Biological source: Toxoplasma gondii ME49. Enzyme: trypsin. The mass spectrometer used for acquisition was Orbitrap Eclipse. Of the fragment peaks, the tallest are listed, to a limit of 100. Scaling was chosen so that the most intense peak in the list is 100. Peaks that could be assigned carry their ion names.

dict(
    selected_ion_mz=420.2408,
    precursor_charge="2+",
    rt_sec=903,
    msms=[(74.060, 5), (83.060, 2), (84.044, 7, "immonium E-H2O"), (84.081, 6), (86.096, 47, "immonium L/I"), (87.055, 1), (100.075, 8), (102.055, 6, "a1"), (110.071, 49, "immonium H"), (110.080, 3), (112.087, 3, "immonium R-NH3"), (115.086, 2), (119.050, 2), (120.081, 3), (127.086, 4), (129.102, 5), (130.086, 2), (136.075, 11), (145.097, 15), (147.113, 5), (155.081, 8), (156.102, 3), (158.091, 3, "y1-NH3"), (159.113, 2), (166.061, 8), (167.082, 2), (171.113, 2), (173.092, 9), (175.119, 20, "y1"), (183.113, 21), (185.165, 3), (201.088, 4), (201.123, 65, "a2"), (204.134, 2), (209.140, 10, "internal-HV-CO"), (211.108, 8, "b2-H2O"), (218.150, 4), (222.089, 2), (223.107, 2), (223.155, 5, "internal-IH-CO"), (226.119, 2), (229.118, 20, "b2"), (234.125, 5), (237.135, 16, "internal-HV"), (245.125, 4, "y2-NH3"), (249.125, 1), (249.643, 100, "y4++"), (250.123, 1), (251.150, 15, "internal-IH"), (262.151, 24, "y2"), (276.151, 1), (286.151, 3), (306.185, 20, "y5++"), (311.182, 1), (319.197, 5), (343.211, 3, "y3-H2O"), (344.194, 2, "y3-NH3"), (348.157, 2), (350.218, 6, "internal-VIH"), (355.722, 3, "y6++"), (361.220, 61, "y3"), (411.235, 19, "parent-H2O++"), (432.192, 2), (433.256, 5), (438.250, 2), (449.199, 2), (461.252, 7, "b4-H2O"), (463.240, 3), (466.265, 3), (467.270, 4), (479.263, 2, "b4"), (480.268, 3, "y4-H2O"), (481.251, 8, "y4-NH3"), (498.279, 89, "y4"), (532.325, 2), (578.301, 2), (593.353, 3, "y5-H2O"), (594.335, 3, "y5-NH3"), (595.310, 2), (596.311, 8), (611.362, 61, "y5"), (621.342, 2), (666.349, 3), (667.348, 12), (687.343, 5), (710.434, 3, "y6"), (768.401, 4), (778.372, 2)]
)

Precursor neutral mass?
The value is 838.467 Da, the product of (m/z − 1.00728) and 2.

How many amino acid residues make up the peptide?
The peptide has 7 residues.

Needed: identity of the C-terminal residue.
R, that is, arginine.

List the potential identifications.
1. EVIHVSR (99%)
Further peaks fit a co-eluting peptide: ATAEFTAK (2+), giving y1 = 147.113; b2 = 173.092; y2 = 218.150; y3 = 319.197; y4 = 466.265; y5 = 595.310; y6 = 666.349